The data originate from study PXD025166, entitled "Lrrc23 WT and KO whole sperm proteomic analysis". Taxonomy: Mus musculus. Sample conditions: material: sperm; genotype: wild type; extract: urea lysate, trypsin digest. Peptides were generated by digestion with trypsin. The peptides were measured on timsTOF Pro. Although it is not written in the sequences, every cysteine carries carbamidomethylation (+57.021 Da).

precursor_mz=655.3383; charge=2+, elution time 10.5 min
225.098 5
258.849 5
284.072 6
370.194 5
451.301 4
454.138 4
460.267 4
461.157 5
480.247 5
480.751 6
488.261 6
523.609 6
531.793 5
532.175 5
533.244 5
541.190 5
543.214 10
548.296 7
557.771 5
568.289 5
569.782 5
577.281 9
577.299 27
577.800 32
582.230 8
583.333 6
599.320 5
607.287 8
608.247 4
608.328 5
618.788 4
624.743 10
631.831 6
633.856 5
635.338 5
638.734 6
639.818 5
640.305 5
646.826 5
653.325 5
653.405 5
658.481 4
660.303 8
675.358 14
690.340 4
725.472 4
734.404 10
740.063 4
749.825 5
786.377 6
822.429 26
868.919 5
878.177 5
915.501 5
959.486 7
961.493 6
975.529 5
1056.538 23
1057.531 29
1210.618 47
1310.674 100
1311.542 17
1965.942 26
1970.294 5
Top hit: VGPPHFQVICR
Estimated confidence: 0.90
Matched intensity: 32%; Backbone bonds with an ion: 7 of 10; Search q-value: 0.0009; From protein: Cytoplasmic FMR1-interacting protein 1 (Cyfip1, Q7TMB8); Protein positions: 909-919; Taxon: Mus musculus; Measured neutral mass: 1308.662 Da; Termini: one end was not made by the enzyme; Order taken from the database: Q7-C10
Fragment ions:
- 675.358: y5
- 822.429: y6
- 959.486: y7
- 480.247: y7²⁺
- 1056.538: y8
- 577.299: y9²⁺
- 1210.618: y10
- 488.261: b5
- 568.289: b10²⁺
- 460.267: a5
- 646.826: p-NH3²⁺
- 480.751: y7²⁺ isotope
- 577.800: y9²⁺ isotope